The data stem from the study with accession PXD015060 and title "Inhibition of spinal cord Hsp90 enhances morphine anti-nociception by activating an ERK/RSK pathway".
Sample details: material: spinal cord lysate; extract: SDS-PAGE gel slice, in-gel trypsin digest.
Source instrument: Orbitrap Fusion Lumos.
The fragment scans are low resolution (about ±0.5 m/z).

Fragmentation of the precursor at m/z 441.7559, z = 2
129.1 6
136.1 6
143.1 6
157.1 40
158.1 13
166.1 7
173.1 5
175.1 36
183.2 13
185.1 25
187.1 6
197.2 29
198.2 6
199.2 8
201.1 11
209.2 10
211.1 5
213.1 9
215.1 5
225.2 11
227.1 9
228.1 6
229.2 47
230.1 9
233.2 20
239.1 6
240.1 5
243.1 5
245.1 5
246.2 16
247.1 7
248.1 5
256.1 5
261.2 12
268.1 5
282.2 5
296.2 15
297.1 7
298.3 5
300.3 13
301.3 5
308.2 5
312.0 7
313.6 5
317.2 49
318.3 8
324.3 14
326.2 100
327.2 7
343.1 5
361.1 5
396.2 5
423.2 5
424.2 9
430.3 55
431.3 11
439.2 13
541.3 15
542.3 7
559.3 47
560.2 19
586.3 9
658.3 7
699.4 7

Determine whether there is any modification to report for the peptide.
Yes. On the peptide: ammonia loss on the N-terminus.

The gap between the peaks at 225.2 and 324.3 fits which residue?
Peak-to-peak difference 99.1; matches valine (V), residue mass 99.1.

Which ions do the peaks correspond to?
175.1 [y1+ +R] | 246.2 [y2+ +A] | 317.2 [y3+ +A] | 430.3 [y4+ +I] | 559.3 [y5+ +E] | 658.3 [y6+ +V] | 225.2 [b2+ +(-17.03)-QL] | 324.3 [b3+ +V] | 157.1 [y1-H2O+] | 229.2 [y2-NH3+] | 300.3 [y3-NH3+] | 541.3 [y5-H2O+] | 197.2 [a2+] | 296.2 [a3+] | 431.3 [y4+ M+1] | 560.2 [y5+ M+1]

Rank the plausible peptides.
(-17.03)-QLVEIAAR (confidence 99%)

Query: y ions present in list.
y1, y2, y3, y4, y5 and y6.

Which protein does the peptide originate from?
Voltage-dependent calcium channel subunit alpha-2/delta-1 (Cacna2d1, O08532), residues 77 to 84.

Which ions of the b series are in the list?
b2 and b3.